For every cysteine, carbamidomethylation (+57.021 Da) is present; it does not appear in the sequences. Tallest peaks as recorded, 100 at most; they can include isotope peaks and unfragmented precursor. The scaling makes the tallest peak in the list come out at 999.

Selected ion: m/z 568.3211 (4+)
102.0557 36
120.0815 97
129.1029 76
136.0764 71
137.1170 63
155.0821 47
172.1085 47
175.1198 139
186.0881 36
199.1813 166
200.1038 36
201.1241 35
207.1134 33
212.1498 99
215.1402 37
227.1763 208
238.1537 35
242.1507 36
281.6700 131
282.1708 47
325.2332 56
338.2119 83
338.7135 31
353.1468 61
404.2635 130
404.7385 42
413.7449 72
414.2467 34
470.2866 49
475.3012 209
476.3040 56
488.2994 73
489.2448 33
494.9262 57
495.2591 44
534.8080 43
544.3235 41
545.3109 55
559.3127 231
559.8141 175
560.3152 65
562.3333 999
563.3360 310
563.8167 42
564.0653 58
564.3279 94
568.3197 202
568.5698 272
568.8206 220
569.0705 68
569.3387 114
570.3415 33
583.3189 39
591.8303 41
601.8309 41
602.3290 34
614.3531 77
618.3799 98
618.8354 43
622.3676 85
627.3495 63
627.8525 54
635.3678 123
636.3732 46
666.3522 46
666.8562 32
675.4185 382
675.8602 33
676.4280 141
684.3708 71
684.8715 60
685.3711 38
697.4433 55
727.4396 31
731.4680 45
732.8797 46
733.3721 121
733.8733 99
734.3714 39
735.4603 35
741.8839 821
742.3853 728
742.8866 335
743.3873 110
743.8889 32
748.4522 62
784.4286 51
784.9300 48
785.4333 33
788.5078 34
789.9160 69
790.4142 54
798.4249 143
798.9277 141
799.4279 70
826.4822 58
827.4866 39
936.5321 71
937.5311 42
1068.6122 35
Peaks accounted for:
y1+	175.1198
y3+	404.2635
y4+	475.3012
y4++	238.1537
y5+	562.3333
y5++	281.6700
y6+	675.4185
y6++	338.2119
y7+	788.5078
y11++	601.8309
y12++	666.3522
b6+	697.4433
b7+	826.4822
b7++	413.7449
b8++	470.2866
b9+	1068.6122
b9++	534.8080
b10++	591.8303
b11++	627.3495
b12++	684.3708
b13++	741.8839
b13+++	494.9262
b14++	798.4249
y5-H2O+	544.3235
y5-NH3+	545.3109
b7-H2O++	404.7385
b10-NH3++	583.3189
b11-NH3++	618.8354
b12-NH3++	675.8602
b13-H2O++	732.8797
b13-NH3++	733.3721
b14-NH3++	789.9160
prec-H2O++++	563.8167
prec-NH3++++	564.0653
prec++++	568.3197
NA internal	186.0881
LL-CO internal	199.1813
LS internal	201.1241
LL internal	227.1763
imm E	102.0557
y5++ isotope	282.1708
y6++ isotope	338.7135
b7++ isotope	414.2467
y4+ isotope	476.3040
b13+++ isotope	495.2591
y5+ isotope	563.3360
prec++++ isotope	568.5698
prec++++ 2nd isotope	568.8206
prec++++ 3rd isotope	569.0705
y11++ isotope	602.3290
b11++ isotope	627.8525
y12++ isotope	666.8562
y6+ isotope	676.4280
b12++ isotope	684.8715
b12++ 2nd isotope	685.3711
b13-NH3++ isotope	733.8733
b13-NH3++ 2nd isotope	734.3714
b13++ isotope	742.3853
b13++ 2nd isotope	742.8866
b13++ 3rd isotope	743.3873
b14-NH3++ isotope	790.4142
b14++ isotope	798.9277
b14++ 2nd isotope	799.4279
b7+ isotope	827.4866
Proposed sequence: IGRLEKELENANDLLSATKR
P(correct): 99%
PTMs: none | Elemental formula: C96H168N30O33 | Theoretical neutral mass: 2269.2390 Da | Error: +7.2 ppm | Protein: Nucleoprotein TPR (TPR, P12270) | Location: 346-365 | Order not shown by the fragments: I1-K6, T18-K19

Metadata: Organism: Homo sapiens. Digestion of the proteins employed trypsin. Peptides were fragmented with HCD.